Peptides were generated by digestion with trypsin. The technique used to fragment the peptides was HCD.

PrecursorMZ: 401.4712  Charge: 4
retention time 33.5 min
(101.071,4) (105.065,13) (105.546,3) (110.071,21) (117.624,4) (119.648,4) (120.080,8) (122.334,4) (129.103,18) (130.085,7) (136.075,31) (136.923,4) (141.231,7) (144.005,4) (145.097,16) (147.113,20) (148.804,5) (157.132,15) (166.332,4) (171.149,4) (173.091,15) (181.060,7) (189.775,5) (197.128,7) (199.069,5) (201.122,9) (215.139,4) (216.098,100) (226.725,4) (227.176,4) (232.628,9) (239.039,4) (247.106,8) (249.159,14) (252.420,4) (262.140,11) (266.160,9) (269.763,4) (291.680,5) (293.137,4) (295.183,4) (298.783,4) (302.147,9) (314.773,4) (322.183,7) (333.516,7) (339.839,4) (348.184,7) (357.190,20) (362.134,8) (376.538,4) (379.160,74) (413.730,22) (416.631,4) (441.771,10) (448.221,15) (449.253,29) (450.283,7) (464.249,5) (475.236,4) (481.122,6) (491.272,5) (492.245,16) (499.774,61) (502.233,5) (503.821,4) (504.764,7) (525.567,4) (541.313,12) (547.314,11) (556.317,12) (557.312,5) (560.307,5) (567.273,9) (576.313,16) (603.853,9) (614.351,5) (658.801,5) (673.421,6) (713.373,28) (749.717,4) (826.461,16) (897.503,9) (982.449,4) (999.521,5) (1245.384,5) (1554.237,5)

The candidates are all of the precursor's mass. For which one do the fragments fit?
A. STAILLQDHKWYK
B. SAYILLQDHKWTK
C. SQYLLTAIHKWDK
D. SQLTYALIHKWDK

Best fit: C
Matched ions (b and y): 1 for A, 1 for B, 16 for C and 9 for D.

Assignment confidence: very strong
Fragment matches: 216.098: b2; 379.160: b3; 499.774: y8²⁺; 136.075: Y immonium; 449.253: y7²⁺; 713.373: y5; 413.730: y6²⁺; 110.071: H immonium; 147.113: y1; 357.190: y5²⁺; 129.103: y1-H2O; 492.245: b4; 145.097: internal TA-CO; 826.461: y6; 576.313: y4; 173.091: internal TA; 448.221: y3; 556.317: y9²⁺; 262.140: y2; 547.314: y9-H2O²⁺; 897.503: y7; 266.160: internal HK; 603.853: y10-H2O²⁺; 362.134: b3-NH3; 197.128: internal LT-H2O; 333.516: y8³⁺; 130.085: y1-NH3; 450.283: internal AIHK; 348.184: y5-H2O²⁺; 464.249: a4; 199.069: b2-NH3; 227.176: internal LL; 101.071: Q immonium; 215.139: internal LT